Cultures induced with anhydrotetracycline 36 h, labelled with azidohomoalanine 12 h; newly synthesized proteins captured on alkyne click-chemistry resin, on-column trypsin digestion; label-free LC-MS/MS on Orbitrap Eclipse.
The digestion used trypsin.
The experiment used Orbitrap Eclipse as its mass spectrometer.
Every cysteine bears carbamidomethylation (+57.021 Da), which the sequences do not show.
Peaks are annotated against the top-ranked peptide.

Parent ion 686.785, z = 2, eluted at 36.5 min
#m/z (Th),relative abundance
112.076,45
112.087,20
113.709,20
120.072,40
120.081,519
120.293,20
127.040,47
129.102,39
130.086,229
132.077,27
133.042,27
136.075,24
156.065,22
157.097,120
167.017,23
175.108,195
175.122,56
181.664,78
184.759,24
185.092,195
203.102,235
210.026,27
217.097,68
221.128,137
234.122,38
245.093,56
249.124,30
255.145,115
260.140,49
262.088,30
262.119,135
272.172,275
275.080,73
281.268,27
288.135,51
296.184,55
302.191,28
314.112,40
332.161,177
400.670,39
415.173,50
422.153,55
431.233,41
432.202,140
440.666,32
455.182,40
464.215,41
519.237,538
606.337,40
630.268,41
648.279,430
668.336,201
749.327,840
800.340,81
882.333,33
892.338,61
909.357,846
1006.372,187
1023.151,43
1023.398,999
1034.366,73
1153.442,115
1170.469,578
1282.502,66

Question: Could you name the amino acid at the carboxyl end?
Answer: The residue is arginine (R).

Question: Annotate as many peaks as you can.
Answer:
112.087,R-NH3 immonium
120.081,F immonium
133.042,C(cam) immonium
175.108,a2
175.122,y1
185.092,b2-H2O
203.102,b2
221.128,TF-CO internal
234.122,FN-CO internal
249.124,TF internal
255.145,y2-NH3
262.088,CT internal
262.119,FN internal
272.172,y2
275.080,NC internal
332.161,b3-H2O
415.173,y3-NH3
422.153,FNC internal
432.202,y3
455.182,y7++
464.215,b4
519.237,y4
630.268,y5-H2O
648.279,y5
749.327,y6
892.338,y7-NH3
909.357,y7
1006.372,y8-NH3
1023.398,y8
1153.442,y9-NH3
1170.469,y9

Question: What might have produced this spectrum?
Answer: TTFNCTESCPR - 0.99

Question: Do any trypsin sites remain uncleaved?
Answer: No missed cleavages.